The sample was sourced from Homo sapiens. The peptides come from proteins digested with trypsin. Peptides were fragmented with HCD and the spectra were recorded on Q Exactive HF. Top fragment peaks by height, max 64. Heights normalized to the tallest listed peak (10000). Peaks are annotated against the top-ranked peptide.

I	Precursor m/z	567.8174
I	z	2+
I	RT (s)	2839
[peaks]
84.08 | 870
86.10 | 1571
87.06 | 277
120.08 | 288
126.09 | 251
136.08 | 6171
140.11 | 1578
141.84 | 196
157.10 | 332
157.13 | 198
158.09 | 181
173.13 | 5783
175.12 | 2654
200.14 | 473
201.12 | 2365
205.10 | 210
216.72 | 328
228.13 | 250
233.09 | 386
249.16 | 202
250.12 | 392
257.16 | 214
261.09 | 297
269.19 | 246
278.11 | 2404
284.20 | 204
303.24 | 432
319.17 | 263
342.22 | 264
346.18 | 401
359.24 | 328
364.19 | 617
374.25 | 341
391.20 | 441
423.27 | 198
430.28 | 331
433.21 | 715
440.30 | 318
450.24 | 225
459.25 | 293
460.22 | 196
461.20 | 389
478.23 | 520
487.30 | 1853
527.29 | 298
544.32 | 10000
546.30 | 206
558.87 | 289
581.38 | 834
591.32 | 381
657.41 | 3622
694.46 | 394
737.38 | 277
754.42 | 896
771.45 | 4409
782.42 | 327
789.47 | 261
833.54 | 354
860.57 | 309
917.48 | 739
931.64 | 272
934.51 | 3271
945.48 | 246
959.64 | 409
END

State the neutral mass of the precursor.
From (m/z − 1.00728) × 2 we get 1133.620 Da.

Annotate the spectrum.
immonium L/I 86.10, immonium N 87.06, immonium Y 136.08, y1-NH3 158.09, a2 173.13, y1 175.12, internal NL-CO 200.14, b2 201.12, internal NL 228.13, internal YN-CO 250.12, internal YN 278.11, y2-NH3 342.22, b3-H2O 346.18, y2 359.24, b3 364.19, internal LYN 391.20, y3 430.28, a4 450.24, y8-NH3++ 459.25, b4-H2O 460.22, b4-NH3 461.20, b4 478.23, y4 487.30, y5-NH3 527.29, y5 544.32, b5 591.32, y6 657.41, y7-NH3 754.42, y7 771.45, y8-NH3 917.48, y8 934.51

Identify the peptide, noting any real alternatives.
* SLYNLGGAK(prop)R (good)